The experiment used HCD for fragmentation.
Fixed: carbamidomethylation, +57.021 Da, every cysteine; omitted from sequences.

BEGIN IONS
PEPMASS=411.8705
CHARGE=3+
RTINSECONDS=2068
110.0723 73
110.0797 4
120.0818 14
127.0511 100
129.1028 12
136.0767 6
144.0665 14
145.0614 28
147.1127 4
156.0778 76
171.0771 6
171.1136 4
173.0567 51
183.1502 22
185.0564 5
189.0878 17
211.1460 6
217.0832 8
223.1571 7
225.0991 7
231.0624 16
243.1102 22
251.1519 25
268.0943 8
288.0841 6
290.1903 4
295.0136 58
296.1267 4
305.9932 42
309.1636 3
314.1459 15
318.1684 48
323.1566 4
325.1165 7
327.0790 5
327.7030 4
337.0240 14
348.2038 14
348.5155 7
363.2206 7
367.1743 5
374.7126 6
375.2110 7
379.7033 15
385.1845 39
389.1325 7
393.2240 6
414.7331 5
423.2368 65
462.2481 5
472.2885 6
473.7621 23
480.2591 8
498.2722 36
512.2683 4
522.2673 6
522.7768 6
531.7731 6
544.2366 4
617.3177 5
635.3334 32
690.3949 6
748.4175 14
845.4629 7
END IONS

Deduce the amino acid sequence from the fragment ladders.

A neutral mass of 1232.590 Da follows from the precursor at m/z 411.8705 with charge 3+.

The y-ion series, read from the C-terminus, with a start of 19.018 (water plus a proton):
y1 156.0778: +137.0600 = H
y2 243.1102: +87.0324 = S
y3 314.1459: +71.0357 = A
y4 385.1845: +71.0386 = A
y5 498.2722: +113.0877 = L/I
y6 635.3334: +137.0612 = H
y7 748.4175: +113.0841 = L/I
y8 845.4629: +97.0454 = P
Spacing between the final y ion and MH+: 388.13 = residues not identified by this step

b ions read from the N-terminal end; the starting point is a proton (1.007):
b2 173.0567: +172.0494 = possibly D + G
b3 288.0841: +115.0274 = D
b4 389.1325: +101.0484 = T

Partial sequence: [172.0494 Da]DTPLHLAASH. Leu and Ile weigh the same, so both are written L.

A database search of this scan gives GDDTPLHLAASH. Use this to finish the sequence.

The gap of 172.0494 is GD, calculated 172.048.
Total: 1232.579 Da calculated, 1232.590 Da from the precursor.

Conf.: 99%
Annotation: {"110.07": "immonium H", "145.06": "a2", "156.08": "y1", "173.06": "b2", "183.15": "int PL-CO", "189.09": "int DT-CO", "211.15": "int PL", "217.08": "int DT", "223.16": "int LH-CO", "225.10": "y2-H2O", "231.06": "int DD", "243.11": "y2", "251.15": "int LH", "288.08": "b3", "309.16": "y6-H2O²⁺", "314.15": "y3", "318.17": "y6²⁺", "348.20": "int PLH", "367.17": "y4-H2O", "374.71": "y7²⁺", "385.18": "y4", "389.13": "b4", "393.22": "int HLAA", "423.24": "y8²⁺", "473.76": "y9²⁺", "480.26": "y5-H2O", "498.27": "y5", "522.27": "y10-H2O²⁺", "617.32": "y6-H2O", "635.33": "y6", "748.42": "y7", "845.46": "y8"}